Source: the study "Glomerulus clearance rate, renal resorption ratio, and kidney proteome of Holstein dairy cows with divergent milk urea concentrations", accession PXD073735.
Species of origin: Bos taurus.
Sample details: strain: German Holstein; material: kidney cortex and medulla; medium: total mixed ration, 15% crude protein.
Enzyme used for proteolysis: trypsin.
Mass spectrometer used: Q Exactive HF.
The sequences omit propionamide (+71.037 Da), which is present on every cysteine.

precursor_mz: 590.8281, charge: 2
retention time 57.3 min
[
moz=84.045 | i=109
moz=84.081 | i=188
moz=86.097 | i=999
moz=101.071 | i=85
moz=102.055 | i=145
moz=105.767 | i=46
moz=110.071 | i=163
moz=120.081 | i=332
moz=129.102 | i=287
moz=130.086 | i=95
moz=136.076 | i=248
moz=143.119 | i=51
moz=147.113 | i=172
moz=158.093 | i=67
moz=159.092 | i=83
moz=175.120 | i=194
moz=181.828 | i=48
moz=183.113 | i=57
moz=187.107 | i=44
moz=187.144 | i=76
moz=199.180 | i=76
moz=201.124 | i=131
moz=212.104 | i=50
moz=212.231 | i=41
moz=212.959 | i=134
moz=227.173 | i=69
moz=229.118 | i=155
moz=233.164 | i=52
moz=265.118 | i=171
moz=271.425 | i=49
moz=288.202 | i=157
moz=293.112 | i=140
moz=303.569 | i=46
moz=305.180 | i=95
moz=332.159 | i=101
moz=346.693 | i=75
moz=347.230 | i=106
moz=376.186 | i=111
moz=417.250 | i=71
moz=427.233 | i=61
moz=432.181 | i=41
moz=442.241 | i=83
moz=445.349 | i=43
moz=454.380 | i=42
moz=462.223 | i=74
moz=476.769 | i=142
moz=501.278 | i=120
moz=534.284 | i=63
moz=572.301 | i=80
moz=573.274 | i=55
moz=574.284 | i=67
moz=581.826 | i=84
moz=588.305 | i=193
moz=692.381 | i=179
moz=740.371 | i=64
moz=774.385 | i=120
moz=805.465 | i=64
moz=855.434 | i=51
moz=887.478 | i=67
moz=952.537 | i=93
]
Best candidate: LDFIHLHGTK
Estimated confidence: 0.99
PTMs: none
Elemental formula: C55H85N15O14
Calculated monoisotopic mass: 1179.6400 Da
Precursor error: +1.4 ppm
Bonds covered: 7 of 9
From protein: Dipeptidyl peptidase 4 (DPP4, P81425)
Protein positions: 513-522
Species: Bos taurus
Precursor neutral mass: 1179.642 Da
Order taken from the database: H5-L6, G8-T9
Peak annotations:
[
moz=84.045 | i=109 | label=unassigned
moz=84.081 | i=188 | label=imm. K-NH3
moz=86.097 | i=999 | label=imm. L/I
moz=101.071 | i=85 | label=unassigned
moz=102.055 | i=145 | label=unassigned
moz=105.767 | i=46 | label=unassigned
moz=110.071 | i=163 | label=imm. H
moz=120.081 | i=332 | label=imm. F
moz=129.102 | i=287 | label=y1-H2O
moz=130.086 | i=95 | label=y1-NH3
moz=136.076 | i=248 | label=unassigned
moz=143.119 | i=51 | label=unassigned
moz=147.113 | i=172 | label=y1
moz=158.093 | i=67 | label=unassigned
moz=159.092 | i=83 | label=unassigned
moz=175.120 | i=194 | label=unassigned
moz=181.828 | i=48 | label=unassigned
moz=183.113 | i=57 | label=unassigned
moz=187.107 | i=44 | label=unassigned
moz=187.144 | i=76 | label=unassigned
moz=199.180 | i=76 | label=unassigned
moz=201.124 | i=131 | label=a2
moz=212.104 | i=50 | label=unassigned
moz=212.231 | i=41 | label=unassigned
moz=212.959 | i=134 | label=unassigned
moz=227.173 | i=69 | label=unassigned
moz=229.118 | i=155 | label=b2
moz=233.164 | i=52 | label=unassigned
moz=265.118 | i=171 | label=unassigned
moz=271.425 | i=49 | label=unassigned
moz=288.202 | i=157 | label=unassigned
moz=293.112 | i=140 | label=unassigned
moz=303.569 | i=46 | label=unassigned
moz=305.180 | i=95 | label=y3
moz=332.159 | i=101 | label=unassigned
moz=346.693 | i=75 | label=y6++
moz=347.230 | i=106 | label=unassigned
moz=376.186 | i=111 | label=b3
moz=417.250 | i=71 | label=unassigned
moz=427.233 | i=61 | label=unassigned
moz=432.181 | i=41 | label=unassigned
moz=442.241 | i=83 | label=y4
moz=445.349 | i=43 | label=unassigned
moz=454.380 | i=42 | label=unassigned
moz=462.223 | i=74 | label=unassigned
moz=476.769 | i=142 | label=y8++
moz=501.278 | i=120 | label=unassigned
moz=534.284 | i=63 | label=y9++
moz=572.301 | i=80 | label=unassigned
moz=573.274 | i=55 | label=unassigned
moz=574.284 | i=67 | label=unassigned
moz=581.826 | i=84 | label=parent-H2O++
moz=588.305 | i=193 | label=unassigned
moz=692.381 | i=179 | label=y6
moz=740.371 | i=64 | label=unassigned
moz=774.385 | i=120 | label=unassigned
moz=805.465 | i=64 | label=y7
moz=855.434 | i=51 | label=unassigned
moz=887.478 | i=67 | label=unassigned
moz=952.537 | i=93 | label=y8
]